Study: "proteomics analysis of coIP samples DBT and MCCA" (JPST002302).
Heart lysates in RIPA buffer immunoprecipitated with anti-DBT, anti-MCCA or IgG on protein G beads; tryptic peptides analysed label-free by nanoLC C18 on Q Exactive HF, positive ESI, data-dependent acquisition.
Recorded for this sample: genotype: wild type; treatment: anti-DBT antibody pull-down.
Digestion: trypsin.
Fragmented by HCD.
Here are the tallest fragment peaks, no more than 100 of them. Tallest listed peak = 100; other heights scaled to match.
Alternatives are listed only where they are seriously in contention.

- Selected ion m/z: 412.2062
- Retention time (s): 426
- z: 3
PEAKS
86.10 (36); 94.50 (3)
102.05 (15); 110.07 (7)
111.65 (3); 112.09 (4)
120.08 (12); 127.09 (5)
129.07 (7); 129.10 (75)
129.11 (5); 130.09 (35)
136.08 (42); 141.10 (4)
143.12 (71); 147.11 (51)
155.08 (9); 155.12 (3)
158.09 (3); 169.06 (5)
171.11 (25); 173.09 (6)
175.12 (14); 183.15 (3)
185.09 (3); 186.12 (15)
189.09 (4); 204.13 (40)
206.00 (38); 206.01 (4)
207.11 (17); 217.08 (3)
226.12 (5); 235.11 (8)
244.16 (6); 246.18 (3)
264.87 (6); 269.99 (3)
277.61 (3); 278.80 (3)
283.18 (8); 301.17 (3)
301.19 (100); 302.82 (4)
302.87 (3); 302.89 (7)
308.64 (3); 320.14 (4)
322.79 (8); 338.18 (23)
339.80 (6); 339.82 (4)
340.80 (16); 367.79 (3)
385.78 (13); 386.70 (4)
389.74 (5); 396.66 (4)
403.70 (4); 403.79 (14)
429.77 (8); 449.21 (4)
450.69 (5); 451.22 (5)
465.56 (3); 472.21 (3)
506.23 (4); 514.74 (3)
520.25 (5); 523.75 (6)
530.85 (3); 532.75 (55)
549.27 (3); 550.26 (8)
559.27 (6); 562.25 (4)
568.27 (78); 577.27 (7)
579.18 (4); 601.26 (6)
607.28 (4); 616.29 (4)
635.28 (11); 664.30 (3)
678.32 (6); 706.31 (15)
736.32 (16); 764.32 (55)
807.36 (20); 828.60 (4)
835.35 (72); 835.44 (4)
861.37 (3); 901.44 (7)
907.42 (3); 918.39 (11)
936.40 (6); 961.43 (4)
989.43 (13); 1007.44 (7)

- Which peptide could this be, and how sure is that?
  VAYERGEEPGK (prob. 0.99)

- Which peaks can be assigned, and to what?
  301.19 y(3), 568.27 y(10)^2, 129.10 y(1)-H2O, 143.12 a(2), 532.75 y(9)^2, 147.11 y(1), 136.08 immonium Y, 204.13 y(2), 130.09 y(1)-NH3, 171.11 b(2), 186.12 y(2)-H2O, 102.05 immonium E, 283.18 y(3)-H2O, 901.44 y(8), 559.27 y(5), 523.75 y(9)-H2O^2, 520.25 internal AYER, 451.22 y(8)^2, 616.29 y(6), 506.23 internal YERG, 449.21 internal YER, 386.70 y(7)^2, 112.09 immonium R-NH3, 472.21 internal ERGE

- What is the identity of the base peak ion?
  mz=301.19; ion=y(3); description=the last 3 residues (PGK), charge 1+

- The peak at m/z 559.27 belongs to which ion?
  That peak, m/z 559.27, is y(5): the last 5 residues (EEPGK), charge 1+.

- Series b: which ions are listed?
  b2.

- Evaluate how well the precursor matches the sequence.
  Calc. m/z 412.2069, error -1.8 ppm.